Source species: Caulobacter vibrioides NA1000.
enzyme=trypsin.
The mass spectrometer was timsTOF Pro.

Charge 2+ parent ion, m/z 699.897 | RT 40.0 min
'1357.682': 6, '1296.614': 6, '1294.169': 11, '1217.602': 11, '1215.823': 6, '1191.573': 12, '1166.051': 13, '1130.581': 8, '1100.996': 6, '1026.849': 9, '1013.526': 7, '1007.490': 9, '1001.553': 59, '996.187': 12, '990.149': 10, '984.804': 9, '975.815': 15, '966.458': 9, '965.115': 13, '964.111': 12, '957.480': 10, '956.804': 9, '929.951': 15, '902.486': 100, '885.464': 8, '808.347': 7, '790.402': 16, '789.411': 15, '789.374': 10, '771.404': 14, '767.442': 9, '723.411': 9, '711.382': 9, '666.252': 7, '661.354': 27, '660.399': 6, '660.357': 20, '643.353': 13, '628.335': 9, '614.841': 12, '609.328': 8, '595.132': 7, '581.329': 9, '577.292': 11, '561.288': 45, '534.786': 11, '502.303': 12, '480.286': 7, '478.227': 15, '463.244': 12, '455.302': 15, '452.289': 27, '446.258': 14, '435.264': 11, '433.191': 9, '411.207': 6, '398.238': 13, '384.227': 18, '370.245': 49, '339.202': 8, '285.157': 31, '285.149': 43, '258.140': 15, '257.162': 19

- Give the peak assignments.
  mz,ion
446.258,y4
561.288,y5 +N[Deamidated]
660.357,y6 +V
789.411,y7 +E
902.486,y8 +L
1001.553,y9 +V
614.841,y11 2+ +NL
643.353,y12 2+ +G
285.157,b3 +LGN
398.238,b4 +L
258.140,y2-H2O
885.464,y8-NH3
480.286,b5-NH3
257.162,a3
370.245,a4
384.227,int. GNLV

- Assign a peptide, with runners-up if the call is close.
  * LGNLVLEVN[Deamidated]GLEK (99%)

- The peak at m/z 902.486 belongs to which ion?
  That's y8 at m/z 902.486, in other words the last 8 residues (LEVNGLEK), charge 1+.

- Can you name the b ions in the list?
  b3 and b4.